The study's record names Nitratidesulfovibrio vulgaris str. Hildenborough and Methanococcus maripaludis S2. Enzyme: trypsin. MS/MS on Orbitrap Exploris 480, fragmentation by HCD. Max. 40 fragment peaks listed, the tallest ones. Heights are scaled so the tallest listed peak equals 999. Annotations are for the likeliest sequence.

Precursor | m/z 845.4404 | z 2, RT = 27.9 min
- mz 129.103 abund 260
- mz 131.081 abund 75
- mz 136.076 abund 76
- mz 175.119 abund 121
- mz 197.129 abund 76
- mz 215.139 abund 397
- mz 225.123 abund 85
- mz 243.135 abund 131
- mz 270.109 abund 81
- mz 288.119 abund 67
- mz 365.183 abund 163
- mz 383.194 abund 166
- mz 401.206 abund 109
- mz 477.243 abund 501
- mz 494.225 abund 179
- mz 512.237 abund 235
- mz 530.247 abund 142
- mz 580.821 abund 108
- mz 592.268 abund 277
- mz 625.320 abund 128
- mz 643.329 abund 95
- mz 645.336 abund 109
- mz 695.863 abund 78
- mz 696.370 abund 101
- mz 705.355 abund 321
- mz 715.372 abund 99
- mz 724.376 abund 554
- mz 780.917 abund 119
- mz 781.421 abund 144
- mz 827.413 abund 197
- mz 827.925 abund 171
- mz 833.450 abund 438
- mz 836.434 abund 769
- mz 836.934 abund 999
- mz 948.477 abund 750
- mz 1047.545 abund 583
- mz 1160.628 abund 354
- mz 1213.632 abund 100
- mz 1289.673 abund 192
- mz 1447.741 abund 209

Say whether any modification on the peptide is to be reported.
No modifications to list.

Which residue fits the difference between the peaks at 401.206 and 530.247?
Subtraction gives 129.041, which matches the residue mass of glutamate (E) (129.043).

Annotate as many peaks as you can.
y1+ at 175.119, y4+ at 477.243, y5+ at 592.268, y6+ at 705.355, y7+ at 833.450, y8+ at 948.477, y9+ at 1047.545, y10+ at 1160.628, y10++ at 580.821, y11+ at 1289.673, y11++ at 645.336, y12++ at 695.863, y13+ at 1447.741, y13++ at 724.376, y14++ at 780.917, b2+ at 243.135, b4+ at 401.206, b5+ at 530.247, b6+ at 643.329, b11+ at 1213.632, y13-H2O++ at 715.372, b2-H2O+ at 225.123, b4-H2O+ at 383.194, b5-H2O+ at 512.237, b6-H2O+ at 625.320, a2+ at 215.139, precursor-H2O++ at 836.434, int(GTE-H2O) at 270.109, int(GTE) at 288.119, y12++ M+1 at 696.370, y14++ M+1 at 781.421, precursor-H2O++ M+1 at 836.934

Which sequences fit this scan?
- EIGTELVDKLDSTNR	very strong, 99%

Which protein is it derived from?
DNA topoisomerase 1 (topA, Q6LYN4, Methanococcus maripaludis), residues 574 to 588.

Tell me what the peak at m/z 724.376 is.
The peak at m/z 724.376 is y13++: the last 13 residues (GTELVDKLDSTNR), charge 2+.